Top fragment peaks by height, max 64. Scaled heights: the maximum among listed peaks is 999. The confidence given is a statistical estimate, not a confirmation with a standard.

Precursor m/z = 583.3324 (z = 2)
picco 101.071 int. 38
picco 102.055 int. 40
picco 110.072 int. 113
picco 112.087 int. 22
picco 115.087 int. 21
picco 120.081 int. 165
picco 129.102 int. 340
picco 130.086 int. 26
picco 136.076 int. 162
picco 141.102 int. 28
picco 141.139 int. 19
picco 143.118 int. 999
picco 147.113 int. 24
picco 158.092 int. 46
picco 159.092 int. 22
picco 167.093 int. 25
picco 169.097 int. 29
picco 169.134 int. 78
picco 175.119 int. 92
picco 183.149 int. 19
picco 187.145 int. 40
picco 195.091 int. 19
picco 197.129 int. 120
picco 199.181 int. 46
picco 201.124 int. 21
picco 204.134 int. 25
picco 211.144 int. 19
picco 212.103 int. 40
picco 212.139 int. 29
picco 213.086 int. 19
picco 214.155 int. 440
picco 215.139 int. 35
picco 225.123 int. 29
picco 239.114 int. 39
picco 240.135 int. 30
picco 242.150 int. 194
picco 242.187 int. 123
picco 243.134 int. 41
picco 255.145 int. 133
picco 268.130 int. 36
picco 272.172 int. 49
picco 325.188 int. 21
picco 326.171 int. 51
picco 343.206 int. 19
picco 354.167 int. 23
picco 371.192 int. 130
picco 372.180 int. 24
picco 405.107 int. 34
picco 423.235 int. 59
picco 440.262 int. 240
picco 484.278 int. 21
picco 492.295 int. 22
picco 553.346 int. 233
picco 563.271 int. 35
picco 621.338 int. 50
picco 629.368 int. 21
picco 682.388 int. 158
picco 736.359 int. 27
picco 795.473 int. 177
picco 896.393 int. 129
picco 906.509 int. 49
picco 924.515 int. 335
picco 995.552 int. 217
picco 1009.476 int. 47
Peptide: [Carbamidomethyl]-LAELELPAPR
Confidence: 0.80
Other contenders: none in contention
Fragment ions: {"a1": 143.118, "a2": 214.155, "y8": 924.515, "y4": 440.262, "y5": 553.346, "y9": 995.552, "b2": 242.150, "y7": 795.473, "y6": 682.388, "y2-17": 255.145, "b3": 371.192, "y1": 175.119, "y4-17": 423.235, "y2": 272.172, "y8-18": 906.509, "y1-17": 158.092, "int EL": 243.134, "Imm-E": 102.055, "int EL-28": 215.139, "int PA": 169.097, "int EL-18": 225.123, "int PA-28": 141.102, "int ELE": 372.180, "int ELE-18": 354.167, "Imm-R-17": 112.087, "b4": 484.278, "int LP-28": 183.149, "int LP": 211.144, "y3": 343.206}

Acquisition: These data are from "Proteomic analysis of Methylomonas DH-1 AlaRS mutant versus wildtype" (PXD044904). Derived from Methylomonas sp. Conditions of this sample: strain: DH-1; material: cells; medium: nitrate mineral salts medium with 20% methane. The proteins underwent trypsin digestion. The mass spectrometer used was Q Exactive Plus, with HCD as the fragmentation method.